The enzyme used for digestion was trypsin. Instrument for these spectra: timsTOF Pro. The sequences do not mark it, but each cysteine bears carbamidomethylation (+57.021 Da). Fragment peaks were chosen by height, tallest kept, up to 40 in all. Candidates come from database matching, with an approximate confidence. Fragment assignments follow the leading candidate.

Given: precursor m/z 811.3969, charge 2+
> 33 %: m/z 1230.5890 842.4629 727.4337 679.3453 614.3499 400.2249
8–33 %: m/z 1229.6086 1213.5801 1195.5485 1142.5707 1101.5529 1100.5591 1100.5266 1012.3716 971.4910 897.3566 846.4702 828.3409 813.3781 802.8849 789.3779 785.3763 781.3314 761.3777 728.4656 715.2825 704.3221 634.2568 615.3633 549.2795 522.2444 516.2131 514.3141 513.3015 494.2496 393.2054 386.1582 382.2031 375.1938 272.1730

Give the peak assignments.
679.35 y11++; 842.46 y7; 614.35 y5; 727.43 y6; 400.22 y3; 971.49 y8; 1101.55 y9 M+1; 1229.61 y10; 393.21 b3; 272.17 y2; 1100.56 y9; 522.24 b4; 802.88 precursor-NH3++; 375.19 b3-H2O; 634.26 b5-NH3; 513.30 y4

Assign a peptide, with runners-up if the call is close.
1) TYKEEEDLTLQPR (confidence 99%)